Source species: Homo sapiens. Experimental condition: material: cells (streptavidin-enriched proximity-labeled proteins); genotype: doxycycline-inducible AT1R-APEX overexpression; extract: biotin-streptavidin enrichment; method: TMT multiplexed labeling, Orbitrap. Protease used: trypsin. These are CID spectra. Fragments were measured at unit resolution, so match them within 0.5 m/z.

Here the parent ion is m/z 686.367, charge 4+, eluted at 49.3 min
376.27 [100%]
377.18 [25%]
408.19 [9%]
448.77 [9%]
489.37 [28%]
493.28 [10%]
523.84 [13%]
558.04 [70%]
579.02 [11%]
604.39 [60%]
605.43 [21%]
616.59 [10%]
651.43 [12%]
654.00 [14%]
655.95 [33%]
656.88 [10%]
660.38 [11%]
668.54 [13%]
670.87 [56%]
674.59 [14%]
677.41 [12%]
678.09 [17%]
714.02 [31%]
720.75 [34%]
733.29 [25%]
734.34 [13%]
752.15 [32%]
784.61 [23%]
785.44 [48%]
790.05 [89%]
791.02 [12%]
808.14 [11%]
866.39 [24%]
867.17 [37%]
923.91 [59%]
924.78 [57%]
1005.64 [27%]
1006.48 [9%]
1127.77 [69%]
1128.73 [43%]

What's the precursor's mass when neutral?
The expression (m/z − 1.00728) × 4 evaluates to 2741.439 Da.

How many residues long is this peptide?
Length: 17 residues.

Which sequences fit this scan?
  [TMT6plex]-DK[TMT6plex]PSVEPVEEYDYEDLK[TMT6plex], probability 99%

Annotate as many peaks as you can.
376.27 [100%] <y1>
377.18 [25%] <y1 13C>
408.19 [9%] <unassigned>
448.77 [9%] <y5 2+>
489.37 [28%] <y2>
493.28 [10%] <b5 2+>
523.84 [13%] <unassigned>
558.04 [70%] <b6 2+>
579.02 [11%] <unassigned>
604.39 [60%] <y3>
605.43 [21%] <y3 13C>
616.59 [10%] <unassigned>
651.43 [12%] <unassigned>
654.00 [14%] <unassigned>
655.95 [33%] <b8 2+>
656.88 [10%] <unassigned>
660.38 [11%] <unassigned>
668.54 [13%] <unassigned>
670.87 [56%] <unassigned>
674.59 [14%] <a2>
677.41 [12%] <unassigned>
678.09 [17%] <unassigned>
714.02 [31%] <unassigned>
720.75 [34%] <b9 2+>
733.29 [25%] <y4>
734.34 [13%] <y4 13C>
752.15 [32%] <unassigned>
784.61 [23%] <unassigned>
785.44 [48%] <unassigned>
790.05 [89%] <unassigned>
791.02 [12%] <unassigned>
808.14 [11%] <unassigned>
866.39 [24%] <b11 2+>
867.17 [37%] <unassigned>
923.91 [59%] <b12 2+>
924.78 [57%] <unassigned>
1005.64 [27%] <b13 2+>
1006.48 [9%] <unassigned>
1127.77 [69%] <b15 2+>
1128.73 [43%] <unassigned>